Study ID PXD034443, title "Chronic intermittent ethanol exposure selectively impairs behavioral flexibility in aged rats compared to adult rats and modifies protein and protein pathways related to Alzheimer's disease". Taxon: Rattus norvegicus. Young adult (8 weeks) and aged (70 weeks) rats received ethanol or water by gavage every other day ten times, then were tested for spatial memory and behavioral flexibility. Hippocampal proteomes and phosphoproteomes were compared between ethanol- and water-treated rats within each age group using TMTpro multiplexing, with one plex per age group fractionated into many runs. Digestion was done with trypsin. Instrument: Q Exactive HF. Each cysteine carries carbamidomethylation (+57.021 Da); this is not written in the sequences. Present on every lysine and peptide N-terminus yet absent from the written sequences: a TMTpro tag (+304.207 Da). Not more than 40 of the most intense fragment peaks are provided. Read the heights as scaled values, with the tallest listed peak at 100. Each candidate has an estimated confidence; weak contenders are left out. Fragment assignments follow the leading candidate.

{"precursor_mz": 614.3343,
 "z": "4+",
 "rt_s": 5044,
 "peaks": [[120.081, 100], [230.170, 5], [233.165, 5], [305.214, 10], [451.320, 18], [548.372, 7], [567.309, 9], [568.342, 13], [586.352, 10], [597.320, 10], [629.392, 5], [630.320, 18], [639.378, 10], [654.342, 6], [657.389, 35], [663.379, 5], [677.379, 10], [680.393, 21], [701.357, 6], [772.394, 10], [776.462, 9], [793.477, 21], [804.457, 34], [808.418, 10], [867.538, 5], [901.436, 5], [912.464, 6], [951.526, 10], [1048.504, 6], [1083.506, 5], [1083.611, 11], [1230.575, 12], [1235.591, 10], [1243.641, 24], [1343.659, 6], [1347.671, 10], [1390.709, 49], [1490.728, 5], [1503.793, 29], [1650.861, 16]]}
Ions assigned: 451.32 y1; 548.37 y2; 867.54 y4; 1083.61 y6; 1243.64 y7; 1390.71 y8; 1503.79 y9; 1650.86 y10; 586.35 b3; 657.39 b4; 804.46 b5; 951.53 b6; 568.34 b3-18; 639.38 b4-18; 629.39 a4; 776.46 a5; 120.08 immonium F; 305.21 whole tag
Match: PPSAFFLFCSEYRPK
Certainty: almost certain, 99%
Formula: C104[13C]14H174N22[15N]4O28S
Backbone bonds with an ion: 10 of 14
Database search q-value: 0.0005
Precursor neutral mass: 2453.308 Da